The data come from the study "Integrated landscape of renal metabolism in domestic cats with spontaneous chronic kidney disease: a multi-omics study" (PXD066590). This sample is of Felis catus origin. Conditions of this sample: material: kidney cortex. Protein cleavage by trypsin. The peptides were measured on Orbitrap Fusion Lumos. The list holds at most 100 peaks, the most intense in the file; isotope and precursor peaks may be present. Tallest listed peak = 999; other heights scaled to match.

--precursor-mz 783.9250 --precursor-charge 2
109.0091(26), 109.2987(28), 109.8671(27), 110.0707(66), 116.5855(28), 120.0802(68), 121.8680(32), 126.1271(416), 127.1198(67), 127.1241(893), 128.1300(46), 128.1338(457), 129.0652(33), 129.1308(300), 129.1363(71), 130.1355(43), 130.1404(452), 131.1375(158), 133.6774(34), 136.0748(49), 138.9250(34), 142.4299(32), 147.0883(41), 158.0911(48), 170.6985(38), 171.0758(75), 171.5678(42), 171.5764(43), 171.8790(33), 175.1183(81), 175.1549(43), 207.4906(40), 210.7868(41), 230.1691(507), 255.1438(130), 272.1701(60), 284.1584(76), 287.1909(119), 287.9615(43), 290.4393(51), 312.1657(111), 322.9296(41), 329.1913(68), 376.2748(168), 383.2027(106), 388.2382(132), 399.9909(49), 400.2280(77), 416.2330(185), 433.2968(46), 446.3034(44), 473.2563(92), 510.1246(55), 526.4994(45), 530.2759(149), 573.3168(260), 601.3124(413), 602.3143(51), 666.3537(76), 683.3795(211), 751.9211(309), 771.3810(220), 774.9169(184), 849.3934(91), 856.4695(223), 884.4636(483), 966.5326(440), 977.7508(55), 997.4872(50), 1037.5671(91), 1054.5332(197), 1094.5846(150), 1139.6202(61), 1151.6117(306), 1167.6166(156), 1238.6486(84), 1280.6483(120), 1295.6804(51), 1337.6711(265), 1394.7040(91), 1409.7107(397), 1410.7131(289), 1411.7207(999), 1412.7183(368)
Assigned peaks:
175.1183 y1 +R
272.1701 y2 +P
329.1913 y3 +G
400.2280 y4 +A
683.3795 y7 +P[Oxidation]GI
966.5326 y10 +P[Oxidation]GL
1037.5671 y11 +A
1094.5846 y12 +G
1151.6117 y13 +G
1280.6483 y14 +E
287.1909 b1 +[TMT6plex]-G
416.2330 b2 +E
473.2563 b3 +G
530.2759 b4 +G
601.3124 b5 +A
771.3810 b7 +P[Oxidation]G
884.4636 b8 +L
1054.5332 b10 +P[Oxidation]G
1167.6166 b11 +I
1238.6486 b12 +A
1295.6804 b13 +G
158.0911 y1-NH3
255.1438 y2-NH3
312.1657 y3-NH3
383.2027 y4-NH3
666.3537 y7-NH3
388.2382 a2
573.3168 a5
856.4695 a8
1139.6202 a11
774.9169 prec-H2O++
129.0652 GA internal
171.0758 P[Oxidation]G internal
284.1584 P[Oxidation]GL internal
230.1691 whole tag
126.1271 tag reporter
127.1198 tag reporter
127.1241 tag reporter
128.1300 tag reporter
128.1338 tag reporter
129.1308 tag reporter
129.1363 tag reporter
130.1355 tag reporter
130.1404 tag reporter
131.1375 tag reporter
602.3143 b5 iso1
Rank 1: [TMT6plex]-GEGGAP[Oxidation]GLP[Oxidation]GIAGPR [75%]; something else [25%]
Precursor neutral mass: 1565.835 Da